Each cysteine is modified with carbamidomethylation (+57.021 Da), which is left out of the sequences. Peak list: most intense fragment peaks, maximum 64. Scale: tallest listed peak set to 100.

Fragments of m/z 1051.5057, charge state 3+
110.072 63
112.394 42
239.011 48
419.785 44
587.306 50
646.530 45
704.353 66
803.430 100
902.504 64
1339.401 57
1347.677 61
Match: EAATTLIGQGVDM[+15.9949]LM[+15.9949]QNTDSAAVVQTAQEK
Match probability: 60%
Could also be: other [40%]
Fragment ions:
587.306 b6
704.353 y6
803.430 y7
902.504 y8
1347.677 y13

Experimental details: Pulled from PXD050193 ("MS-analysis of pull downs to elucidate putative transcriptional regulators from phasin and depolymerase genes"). Derived from Cupriavidus necator H16. Sample details: strain: Re2058/pCB113 (derived from H16); material: promoter pull-down eluate from crude protein extract; medium: mineral salts medium with canola oil and urea; treatment: promoter DNA pull-down. The sample was digested using trypsin. The data come from Q Exactive HF. These are deconvoluted peaks, so an ion of higher charge, the precursor included, can appear at its 1+ m/z.